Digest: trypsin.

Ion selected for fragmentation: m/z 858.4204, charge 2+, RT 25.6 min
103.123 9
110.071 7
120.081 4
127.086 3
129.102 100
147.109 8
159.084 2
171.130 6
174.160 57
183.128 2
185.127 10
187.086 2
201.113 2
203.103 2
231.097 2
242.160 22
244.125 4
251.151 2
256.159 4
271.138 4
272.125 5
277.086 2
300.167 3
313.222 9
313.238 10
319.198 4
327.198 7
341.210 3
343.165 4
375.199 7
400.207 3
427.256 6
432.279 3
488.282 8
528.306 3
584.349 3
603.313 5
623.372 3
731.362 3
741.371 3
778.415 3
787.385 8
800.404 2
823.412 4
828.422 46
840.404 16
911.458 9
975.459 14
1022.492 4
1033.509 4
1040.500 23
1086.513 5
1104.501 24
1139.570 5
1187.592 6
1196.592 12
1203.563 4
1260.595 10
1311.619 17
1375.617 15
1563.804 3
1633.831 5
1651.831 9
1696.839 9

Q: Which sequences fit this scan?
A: LAGVDGVEM(+15.99)PQDIAER [99%]

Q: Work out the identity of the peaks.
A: 185.127 b2; 272.125 int. GVD; 375.199 y3; 488.282 y4; 603.313 y5; 731.362 y6; 741.371 b8; 828.422 y7; 911.458 y8-CH4SO; 975.459 y8; 1040.500 y9-CH4SO; 1104.501 y9; 1139.570 y10-CH4SO; 1196.592 y11-CH4SO; 1203.563 y10; 1260.595 y11; 1311.619 y12-CH4SO; 1375.617 y12

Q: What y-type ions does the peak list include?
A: y3, y4, y5, y6, y7, y8, y9, y10, y11 and y12.

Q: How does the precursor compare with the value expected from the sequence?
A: We calculate m/z 858.4171, so the error is +3.9 ppm.